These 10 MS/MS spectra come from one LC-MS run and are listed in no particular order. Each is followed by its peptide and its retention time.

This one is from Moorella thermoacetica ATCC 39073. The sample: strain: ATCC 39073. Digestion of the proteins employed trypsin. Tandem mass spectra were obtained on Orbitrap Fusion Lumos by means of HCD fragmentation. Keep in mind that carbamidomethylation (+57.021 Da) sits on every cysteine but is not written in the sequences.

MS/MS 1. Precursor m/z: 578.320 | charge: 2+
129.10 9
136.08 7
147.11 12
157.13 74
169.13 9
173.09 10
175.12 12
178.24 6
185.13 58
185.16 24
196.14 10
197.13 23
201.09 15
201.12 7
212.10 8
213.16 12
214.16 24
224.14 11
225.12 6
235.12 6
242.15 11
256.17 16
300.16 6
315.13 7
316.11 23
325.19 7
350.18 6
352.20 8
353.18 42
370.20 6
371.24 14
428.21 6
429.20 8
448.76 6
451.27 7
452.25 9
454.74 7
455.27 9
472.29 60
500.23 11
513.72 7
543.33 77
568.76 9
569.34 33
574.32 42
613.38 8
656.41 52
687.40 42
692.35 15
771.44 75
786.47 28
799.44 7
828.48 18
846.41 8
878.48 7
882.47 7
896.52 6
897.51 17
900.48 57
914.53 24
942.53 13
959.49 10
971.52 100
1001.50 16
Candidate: ALAEDIAPLSR
Estimated confidence: 90%
Identified fragments:
129.10 9 n/a
136.08 7 n/a
147.11 12 n/a
157.13 74 a2
169.13 9 n/a
173.09 10 int AE-CO
175.12 12 y1
178.24 6 n/a
185.13 58 b2
185.16 24 n/a
196.14 10 n/a
197.13 23 n/a
201.09 15 int AE
201.12 7 int LS
212.10 8 n/a
213.16 12 n/a
214.16 24 n/a
224.14 11 n/a
225.12 6 n/a
235.12 6 n/a
242.15 11 n/a
256.17 16 b3
300.16 6 int DIA
315.13 7 n/a
316.11 23 int AED
325.19 7 n/a
350.18 6 n/a
352.20 8 n/a
353.18 42 n/a
370.20 6 n/a
371.24 14 n/a
428.21 6 n/a
429.20 8 int LAED
448.76 6 n/a
451.27 7 n/a
452.25 9 n/a
454.74 7 n/a
455.27 9 y4-NH3
472.29 60 y4
500.23 11 b5
513.72 7 n/a
543.33 77 y5
568.76 9 n/a
569.34 33 n/a
574.32 42 n/a
613.38 8 n/a
656.41 52 y6
687.40 42 n/a
692.35 15 n/a
771.44 75 y7
786.47 28 n/a
799.44 7 n/a
828.48 18 n/a
846.41 8 n/a
878.48 7 n/a
882.47 7 y8-H2O
896.52 6 n/a
897.51 17 n/a
900.48 57 y8
914.53 24 n/a
942.53 13 n/a
959.49 10 n/a
971.52 100 y9
1001.50 16 n/a
Probably co-isolated: QLQVLGEQLK, charge 2, m/z 578.35; its peaks: 147.11 [y1], 242.15 [b2], 574.32 [y5], 687.40 [y6], 786.47 [y7], 914.53 [y8]
tR = 53.9 min

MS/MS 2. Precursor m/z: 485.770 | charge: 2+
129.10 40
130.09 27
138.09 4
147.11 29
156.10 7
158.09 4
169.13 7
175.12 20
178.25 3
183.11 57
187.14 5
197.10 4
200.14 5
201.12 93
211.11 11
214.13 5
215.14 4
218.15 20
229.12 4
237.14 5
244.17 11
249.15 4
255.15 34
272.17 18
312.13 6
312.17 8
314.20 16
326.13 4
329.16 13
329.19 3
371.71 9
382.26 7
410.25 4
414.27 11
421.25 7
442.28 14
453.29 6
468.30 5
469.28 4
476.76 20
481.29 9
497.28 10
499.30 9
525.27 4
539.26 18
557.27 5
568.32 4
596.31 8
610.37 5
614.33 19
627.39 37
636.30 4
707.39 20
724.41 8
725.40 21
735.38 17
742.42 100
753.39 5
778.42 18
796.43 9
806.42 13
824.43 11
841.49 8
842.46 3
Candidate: EVDGRPVAK
Estimated confidence: 99%
Identified fragments:
129.10 40 y1-H2O
130.09 27 y1-NH3
138.09 4 n/a
147.11 29 y1
156.10 7 n/a
158.09 4 n/a
169.13 7 n/a
175.12 20 n/a
178.25 3 n/a
183.11 57 n/a
187.14 5 n/a
197.10 4 n/a
200.14 5 y2-H2O
201.12 93 a2
211.11 11 b2-H2O
214.13 5 int GR
215.14 4 n/a
218.15 20 y2
229.12 4 b2
237.14 5 n/a
244.17 11 n/a
249.15 4 n/a
255.15 34 n/a
272.17 18 n/a
312.13 6 n/a
312.17 8 n/a
314.20 16 y6^2
326.13 4 b3-H2O
329.16 13 int DGR
329.19 3 n/a
371.71 9 y7^2
382.26 7 n/a
410.25 4 int GRPV
414.27 11 y4
421.25 7 y8^2
442.28 14 n/a
453.29 6 n/a
468.30 5 n/a
469.28 4 n/a
476.76 20 p-H2O^2
481.29 9 n/a
497.28 10 n/a
499.30 9 n/a
525.27 4 n/a
539.26 18 b5-H2O
557.27 5 b5
568.32 4 n/a
596.31 8 n/a
610.37 5 y6-NH3
614.33 19 n/a
627.39 37 y6
636.30 4 n/a
707.39 20 n/a
724.41 8 y7-H2O
725.40 21 y7-NH3
735.38 17 b7-H2O
742.42 100 y7
753.39 5 b7
778.42 18 n/a
796.43 9 a8
806.42 13 b8-H2O
824.43 11 b8
841.49 8 y8
842.46 3 n/a
tR = 10.5 min

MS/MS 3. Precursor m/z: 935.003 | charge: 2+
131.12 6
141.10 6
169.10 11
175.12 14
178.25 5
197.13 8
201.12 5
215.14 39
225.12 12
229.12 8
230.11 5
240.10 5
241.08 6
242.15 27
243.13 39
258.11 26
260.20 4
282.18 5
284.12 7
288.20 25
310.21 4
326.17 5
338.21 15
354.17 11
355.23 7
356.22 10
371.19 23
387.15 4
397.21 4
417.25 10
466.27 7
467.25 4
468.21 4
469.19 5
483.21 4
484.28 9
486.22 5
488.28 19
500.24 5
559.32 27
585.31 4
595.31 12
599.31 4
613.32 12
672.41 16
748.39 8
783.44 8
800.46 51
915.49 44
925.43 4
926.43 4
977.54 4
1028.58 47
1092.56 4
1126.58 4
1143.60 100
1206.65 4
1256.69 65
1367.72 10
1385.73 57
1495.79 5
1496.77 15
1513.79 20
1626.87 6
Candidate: ELLQEIDLDQLAAELR
Estimated confidence: 99%
Identified fragments:
131.12 6 n/a
141.10 6 n/a
169.10 11 n/a
175.12 14 y1
178.25 5 n/a
197.13 8 n/a
201.12 5 int ID-CO
215.14 39 a2
225.12 12 b2-H2O
229.12 8 int ID
230.11 5 int QE-CO
240.10 5 int QE-H2O
241.08 6 n/a
242.15 27 int LQ
243.13 39 b2
258.11 26 int QE
260.20 4 n/a
282.18 5 n/a
284.12 7 n/a
288.20 25 y2
310.21 4 n/a
326.17 5 n/a
338.21 15 b3-H2O
354.17 11 n/a
355.23 7 int LLQ
356.22 10 b3
371.19 23 int LQE
387.15 4 n/a
397.21 4 n/a
417.25 10 y3
466.27 7 b4-H2O
467.25 4 b4-NH3
468.21 4 n/a
469.19 5 n/a
483.21 4 n/a
484.28 9 b4
486.22 5 int QEID
488.28 19 y4
500.24 5 n/a
559.32 27 y5
585.31 4 n/a
595.31 12 b5-H2O
599.31 4 n/a
613.32 12 b5
672.41 16 y6
748.39 8 y13-H2O^2
783.44 8 y7-NH3
800.46 51 y7
915.49 44 y8
925.43 4 n/a
926.43 4 n/a
977.54 4 n/a
1028.58 47 y9
1092.56 4 n/a
1126.58 4 y10-NH3
1143.60 100 y10
1206.65 4 n/a
1256.69 65 y11
1367.72 10 y12-H2O
1385.73 57 y12
1495.79 5 y13-H2O
1496.77 15 y13-NH3
1513.79 20 y13
1626.87 6 y14
tR = 106.8 min

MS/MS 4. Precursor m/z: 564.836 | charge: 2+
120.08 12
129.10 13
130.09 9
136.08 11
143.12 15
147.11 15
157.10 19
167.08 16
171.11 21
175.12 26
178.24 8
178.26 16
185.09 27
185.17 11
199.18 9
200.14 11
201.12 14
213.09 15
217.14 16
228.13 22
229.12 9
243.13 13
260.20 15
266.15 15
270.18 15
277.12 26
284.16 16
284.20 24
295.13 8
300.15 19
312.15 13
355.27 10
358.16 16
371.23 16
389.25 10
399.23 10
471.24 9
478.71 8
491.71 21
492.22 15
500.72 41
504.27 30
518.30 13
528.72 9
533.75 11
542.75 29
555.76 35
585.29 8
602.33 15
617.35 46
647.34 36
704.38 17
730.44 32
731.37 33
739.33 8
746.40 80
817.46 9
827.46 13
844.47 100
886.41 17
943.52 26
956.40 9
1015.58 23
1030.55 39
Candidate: LGLVVEELTR
Estimated confidence: 99%
Identified fragments:
120.08 12 n/a
129.10 13 n/a
130.09 9 n/a
136.08 11 n/a
143.12 15 a2
147.11 15 n/a
157.10 19 n/a
167.08 16 n/a
171.11 21 b2
175.12 26 y1
178.24 8 n/a
178.26 16 n/a
185.09 27 n/a
185.17 11 n/a
199.18 9 n/a
200.14 11 n/a
201.12 14 n/a
213.09 15 n/a
217.14 16 n/a
228.13 22 n/a
229.12 9 n/a
243.13 13 n/a
260.20 15 n/a
266.15 15 n/a
270.18 15 int GLV
277.12 26 n/a
284.16 16 n/a
284.20 24 b3
295.13 8 n/a
300.15 19 n/a
312.15 13 n/a
355.27 10 n/a
358.16 16 int VEE
371.23 16 n/a
389.25 10 n/a
399.23 10 n/a
471.24 9 int VEEL
478.71 8 n/a
491.71 21 n/a
492.22 15 n/a
500.72 41 n/a
504.27 30 n/a
518.30 13 y4
528.72 9 n/a
533.75 11 n/a
542.75 29 n/a
555.76 35 n/a
585.29 8 n/a
602.33 15 n/a
617.35 46 n/a
647.34 36 y5
704.38 17 n/a
730.44 32 n/a
731.37 33 n/a
739.33 8 n/a
746.40 80 y6
817.46 9 n/a
827.46 13 y7-H2O
844.47 100 n/a
886.41 17 n/a
943.52 26 n/a
956.40 9 n/a
1015.58 23 y9
1030.55 39 n/a
tR = 73.6 min

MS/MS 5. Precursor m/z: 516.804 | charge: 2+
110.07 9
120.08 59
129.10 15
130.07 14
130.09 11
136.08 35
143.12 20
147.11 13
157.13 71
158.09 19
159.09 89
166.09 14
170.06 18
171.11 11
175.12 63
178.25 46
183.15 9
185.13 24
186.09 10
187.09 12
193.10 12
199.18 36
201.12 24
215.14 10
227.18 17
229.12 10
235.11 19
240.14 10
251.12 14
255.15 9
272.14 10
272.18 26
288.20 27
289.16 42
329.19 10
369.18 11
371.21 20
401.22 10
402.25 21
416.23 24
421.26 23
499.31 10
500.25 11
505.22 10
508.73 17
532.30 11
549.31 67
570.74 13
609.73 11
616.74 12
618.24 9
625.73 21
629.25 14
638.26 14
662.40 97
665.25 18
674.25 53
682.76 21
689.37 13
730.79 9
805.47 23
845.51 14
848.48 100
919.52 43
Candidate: LAWLQFVR
Estimated confidence: 99%
Identified fragments:
110.07 9 n/a
120.08 59 F immonium
129.10 15 n/a
130.07 14 n/a
130.09 11 n/a
136.08 35 n/a
143.12 20 n/a
147.11 13 n/a
157.13 71 a2
158.09 19 y1-NH3
159.09 89 W immonium
166.09 14 n/a
170.06 18 n/a
171.11 11 n/a
175.12 63 y1
178.25 46 n/a
183.15 9 n/a
185.13 24 b2
186.09 10 n/a
187.09 12 n/a
193.10 12 n/a
199.18 36 n/a
201.12 24 n/a
215.14 10 n/a
227.18 17 n/a
229.12 10 n/a
235.11 19 n/a
240.14 10 n/a
251.12 14 n/a
255.15 9 n/a
272.14 10 n/a
272.18 26 n/a
288.20 27 n/a
289.16 42 n/a
329.19 10 n/a
369.18 11 n/a
371.21 20 b3
401.22 10 n/a
402.25 21 n/a
416.23 24 y6-NH3^2
421.26 23 y3
499.31 10 n/a
500.25 11 n/a
505.22 10 n/a
508.73 17 n/a
532.30 11 n/a
549.31 67 y4
570.74 13 n/a
609.73 11 n/a
616.74 12 n/a
618.24 9 n/a
625.73 21 n/a
629.25 14 n/a
638.26 14 n/a
662.40 97 y5
665.25 18 n/a
674.25 53 n/a
682.76 21 n/a
689.37 13 n/a
730.79 9 n/a
805.47 23 n/a
845.51 14 n/a
848.48 100 y6
919.52 43 y7
tR = 96.1 min

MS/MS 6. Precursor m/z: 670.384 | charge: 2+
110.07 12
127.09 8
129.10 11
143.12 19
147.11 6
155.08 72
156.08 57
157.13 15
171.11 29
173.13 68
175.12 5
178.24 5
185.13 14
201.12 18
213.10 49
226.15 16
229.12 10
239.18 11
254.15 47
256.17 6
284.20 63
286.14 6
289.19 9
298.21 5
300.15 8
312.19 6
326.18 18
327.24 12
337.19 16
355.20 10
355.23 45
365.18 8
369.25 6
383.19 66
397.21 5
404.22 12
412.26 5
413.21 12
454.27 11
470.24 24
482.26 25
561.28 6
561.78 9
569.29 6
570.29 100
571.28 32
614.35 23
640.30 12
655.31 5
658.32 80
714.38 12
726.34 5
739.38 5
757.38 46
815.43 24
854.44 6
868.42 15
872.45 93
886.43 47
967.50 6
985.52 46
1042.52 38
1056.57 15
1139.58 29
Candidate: AVLAIGGGSPIDAAK
Estimated confidence: 99%
Identified fragments:
110.07 12 n/a
127.09 8 n/a
129.10 11 y1-H2O
143.12 19 a2
147.11 6 y1
155.08 72 n/a
156.08 57 n/a
157.13 15 n/a
171.11 29 b2
173.13 68 n/a
175.12 5 n/a
178.24 5 n/a
185.13 14 n/a
201.12 18 y2-NH3
213.10 49 n/a
226.15 16 n/a
229.12 10 n/a
239.18 11 n/a
254.15 47 n/a
256.17 6 n/a
284.20 63 b3
286.14 6 n/a
289.19 9 y3
298.21 5 int LAI
300.15 8 int IDA
312.19 6 n/a
326.18 18 n/a
327.24 12 a4
337.19 16 n/a
355.20 10 int GSPI
355.23 45 b4
365.18 8 n/a
369.25 6 n/a
383.19 66 n/a
397.21 5 int PIDA
404.22 12 y4
412.26 5 n/a
413.21 12 n/a
454.27 11 n/a
470.24 24 n/a
482.26 25 n/a
561.28 6 n/a
561.78 9 n/a
569.29 6 n/a
570.29 100 n/a
571.28 32 n/a
614.35 23 y6
640.30 12 n/a
655.31 5 n/a
658.32 80 n/a
714.38 12 n/a
726.34 5 n/a
739.38 5 n/a
757.38 46 n/a
815.43 24 y9
854.44 6 y10-H2O
868.42 15 n/a
872.45 93 y10
886.43 47 n/a
967.50 6 n/a
985.52 46 y11
1042.52 38 n/a
1056.57 15 y12
1139.58 29 n/a
tR = 57.6 min

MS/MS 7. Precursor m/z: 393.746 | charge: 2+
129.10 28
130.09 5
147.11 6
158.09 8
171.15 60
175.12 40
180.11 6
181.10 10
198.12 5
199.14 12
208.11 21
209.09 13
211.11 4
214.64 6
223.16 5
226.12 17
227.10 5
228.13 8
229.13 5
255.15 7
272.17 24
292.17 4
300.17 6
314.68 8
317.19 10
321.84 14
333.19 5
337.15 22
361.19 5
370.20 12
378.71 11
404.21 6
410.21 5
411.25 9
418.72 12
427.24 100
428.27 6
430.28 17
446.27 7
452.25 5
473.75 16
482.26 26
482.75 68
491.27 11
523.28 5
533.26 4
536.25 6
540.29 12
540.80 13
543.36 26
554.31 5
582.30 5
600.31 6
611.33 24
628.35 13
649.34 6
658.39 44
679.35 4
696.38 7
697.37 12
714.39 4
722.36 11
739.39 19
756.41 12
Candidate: KDIIAAR
Estimated confidence: 99%
Identified fragments:
129.10 28 n/a
130.09 5 n/a
147.11 6 n/a
158.09 8 y1-NH3
171.15 60 n/a
175.12 40 y1
180.11 6 n/a
181.10 10 n/a
198.12 5 n/a
199.14 12 n/a
208.11 21 n/a
209.09 13 n/a
211.11 4 n/a
214.64 6 n/a
223.16 5 n/a
226.12 17 b2-H2O
227.10 5 b2-NH3
228.13 8 n/a
229.13 5 y2-NH3
255.15 7 n/a
272.17 24 n/a
292.17 4 n/a
300.17 6 y3-NH3
314.68 8 n/a
317.19 10 y3
321.84 14 n/a
333.19 5 n/a
337.15 22 n/a
361.19 5 n/a
370.20 12 n/a
378.71 11 n/a
404.21 6 n/a
410.21 5 n/a
411.25 9 n/a
418.72 12 n/a
427.24 100 n/a
428.27 6 n/a
430.28 17 y4
446.27 7 n/a
452.25 5 n/a
473.75 16 n/a
482.26 26 n/a
482.75 68 n/a
491.27 11 n/a
523.28 5 n/a
533.26 4 n/a
536.25 6 n/a
540.29 12 n/a
540.80 13 n/a
543.36 26 y5
554.31 5 n/a
582.30 5 n/a
600.31 6 n/a
611.33 24 n/a
628.35 13 n/a
649.34 6 n/a
658.39 44 y6
679.35 4 n/a
696.38 7 n/a
697.37 12 n/a
714.39 4 n/a
722.36 11 n/a
739.39 19 n/a
756.41 12 n/a
tR = 11.7 min

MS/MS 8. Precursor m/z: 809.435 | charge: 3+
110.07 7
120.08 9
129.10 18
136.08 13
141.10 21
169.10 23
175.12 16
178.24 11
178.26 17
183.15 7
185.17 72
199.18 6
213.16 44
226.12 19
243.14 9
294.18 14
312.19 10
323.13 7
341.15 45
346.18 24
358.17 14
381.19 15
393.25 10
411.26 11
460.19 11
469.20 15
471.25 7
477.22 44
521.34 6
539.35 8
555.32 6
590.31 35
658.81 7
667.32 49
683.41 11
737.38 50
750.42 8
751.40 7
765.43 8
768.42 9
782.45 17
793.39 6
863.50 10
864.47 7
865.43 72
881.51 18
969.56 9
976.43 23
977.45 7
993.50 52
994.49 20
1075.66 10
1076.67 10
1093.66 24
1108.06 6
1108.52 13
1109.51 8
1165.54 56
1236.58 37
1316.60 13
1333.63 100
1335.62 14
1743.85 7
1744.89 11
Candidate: LVIDNKPLTVPAGDQGAFIMGNR
Estimated confidence: 98%
Identified fragments:
110.07 7 n/a
120.08 9 F immonium
129.10 18 n/a
136.08 13 n/a
141.10 21 int PA-CO
169.10 23 int PA
175.12 16 y1
178.24 11 n/a
178.26 17 n/a
183.15 7 n/a
185.17 72 a2
199.18 6 n/a
213.16 44 b2
226.12 19 int PAG
243.14 9 int NK
294.18 14 int PLT-H2O
312.19 10 int PLT
323.13 7 n/a
341.15 45 int PAGD
346.18 24 y3
358.17 14 int DNK
381.19 15 n/a
393.25 10 n/a
411.26 11 int PLTV
460.19 11 y4-NH3
469.20 15 int PAGDQ
471.25 7 int IDNK
477.22 44 y4
521.34 6 n/a
539.35 8 n/a
555.32 6 b5
590.31 35 y5
658.81 7 y13-NH3^2
667.32 49 y13^2
683.41 11 b6
737.38 50 y6
750.42 8 n/a
751.40 7 n/a
765.43 8 n/a
768.42 9 n/a
782.45 17 n/a
793.39 6 n/a
863.50 10 n/a
864.47 7 n/a
865.43 72 y8
881.51 18 n/a
969.56 9 n/a
976.43 23 n/a
977.45 7 n/a
993.50 52 y9
994.49 20 n/a
1075.66 10 b10-H2O
1076.67 10 n/a
1093.66 24 b10
1108.06 6 n/a
1108.52 13 y10
1109.51 8 n/a
1165.54 56 y11
1236.58 37 y12
1316.60 13 y13-NH3
1333.63 100 y13
1335.62 14 n/a
1743.85 7 n/a
1744.89 11 n/a
tR = 80.0 min

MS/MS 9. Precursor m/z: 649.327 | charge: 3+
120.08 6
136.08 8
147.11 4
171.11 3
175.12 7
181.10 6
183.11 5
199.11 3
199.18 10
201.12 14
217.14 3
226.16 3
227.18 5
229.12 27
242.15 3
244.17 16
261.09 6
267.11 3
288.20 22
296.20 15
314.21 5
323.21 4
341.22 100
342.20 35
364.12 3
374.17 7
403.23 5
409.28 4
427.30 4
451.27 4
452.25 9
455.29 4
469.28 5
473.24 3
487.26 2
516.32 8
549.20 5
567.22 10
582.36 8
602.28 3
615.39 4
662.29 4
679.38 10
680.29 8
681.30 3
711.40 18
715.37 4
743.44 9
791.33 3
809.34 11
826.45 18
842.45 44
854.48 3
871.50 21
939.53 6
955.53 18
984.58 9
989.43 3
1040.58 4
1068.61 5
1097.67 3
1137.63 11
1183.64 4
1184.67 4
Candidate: EHDANIEPTIFYLDIR
Estimated confidence: 99%
Identified fragments:
120.08 6 F immonium
136.08 8 Y immonium
147.11 4 n/a
171.11 3 n/a
175.12 7 y1
181.10 6 n/a
183.11 5 n/a
199.11 3 n/a
199.18 10 n/a
201.12 14 n/a
217.14 3 n/a
226.16 3 n/a
227.18 5 n/a
229.12 27 n/a
242.15 3 n/a
244.17 16 n/a
261.09 6 n/a
267.11 3 b2
288.20 22 y2
296.20 15 n/a
314.21 5 n/a
323.21 4 n/a
341.22 100 n/a
342.20 35 n/a
364.12 3 b3-H2O
374.17 7 n/a
403.23 5 y3
409.28 4 n/a
427.30 4 n/a
451.27 4 n/a
452.25 9 n/a
455.29 4 n/a
469.28 5 n/a
473.24 3 n/a
487.26 2 n/a
516.32 8 y4
549.20 5 b5-H2O
567.22 10 b5
582.36 8 n/a
602.28 3 n/a
615.39 4 n/a
662.29 4 b6-H2O
679.38 10 y5
680.29 8 n/a
681.30 3 n/a
711.40 18 n/a
715.37 4 n/a
743.44 9 n/a
791.33 3 b7-H2O
809.34 11 b7
826.45 18 y6
842.45 44 n/a
854.48 3 n/a
871.50 21 n/a
939.53 6 y7
955.53 18 n/a
984.58 9 n/a
989.43 3 b9-H2O
1040.58 4 y8
1068.61 5 n/a
1097.67 3 n/a
1137.63 11 y9
1183.64 4 n/a
1184.67 4 n/a
Probably co-isolated: LDLLMEIQPPK, charge 2, m/z 648.87; its peaks: 147.11 [y1], 229.12 [b2], 244.17 [y2], 341.22 [y3], 342.20 [b3], 455.29 [b4], 469.28 [y4], 582.36 [y5], 711.40 [y6], 715.37 [b6], 842.45 [y7], 955.53 [y8], 1068.61 [y9], 1183.64 [y10]
tR = 91.4 min

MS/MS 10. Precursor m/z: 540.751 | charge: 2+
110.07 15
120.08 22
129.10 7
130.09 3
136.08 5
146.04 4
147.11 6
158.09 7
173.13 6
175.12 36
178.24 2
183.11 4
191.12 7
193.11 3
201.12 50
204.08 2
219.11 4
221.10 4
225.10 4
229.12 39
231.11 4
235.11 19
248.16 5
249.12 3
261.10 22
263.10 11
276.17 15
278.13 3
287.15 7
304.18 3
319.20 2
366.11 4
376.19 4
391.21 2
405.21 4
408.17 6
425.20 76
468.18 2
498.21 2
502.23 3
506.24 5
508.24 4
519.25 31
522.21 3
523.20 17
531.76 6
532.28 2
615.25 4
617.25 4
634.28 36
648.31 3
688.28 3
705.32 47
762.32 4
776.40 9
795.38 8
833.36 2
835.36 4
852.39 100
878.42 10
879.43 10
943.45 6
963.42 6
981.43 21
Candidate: VEFADNETR
Estimated confidence: 99%
Identified fragments:
110.07 15 n/a
120.08 22 F immonium
129.10 7 n/a
130.09 3 n/a
136.08 5 n/a
146.04 4 n/a
147.11 6 n/a
158.09 7 y1-NH3
173.13 6 n/a
175.12 36 y1
178.24 2 n/a
183.11 4 n/a
191.12 7 int FA-CO
193.11 3 n/a
201.12 50 a2
204.08 2 n/a
219.11 4 int FA
221.10 4 n/a
225.10 4 n/a
229.12 39 b2
231.11 4 n/a
235.11 19 n/a
248.16 5 n/a
249.12 3 n/a
261.10 22 n/a
263.10 11 n/a
276.17 15 y2
278.13 3 n/a
287.15 7 n/a
304.18 3 n/a
319.20 2 n/a
366.11 4 n/a
376.19 4 b3
391.21 2 n/a
405.21 4 y3
408.17 6 n/a
425.20 76 n/a
468.18 2 n/a
498.21 2 n/a
502.23 3 y4-NH3
506.24 5 n/a
508.24 4 n/a
519.25 31 y4
522.21 3 n/a
523.20 17 n/a
531.76 6 n/a
532.28 2 n/a
615.25 4 n/a
617.25 4 y5-NH3
634.28 36 y5
648.31 3 n/a
688.28 3 y6-NH3
705.32 47 y6
762.32 4 n/a
776.40 9 n/a
795.38 8 n/a
833.36 2 n/a
835.36 4 y7-NH3
852.39 100 y7
878.42 10 n/a
879.43 10 n/a
943.45 6 n/a
963.42 6 y8-H2O
981.43 21 y8
tR = 23.2 min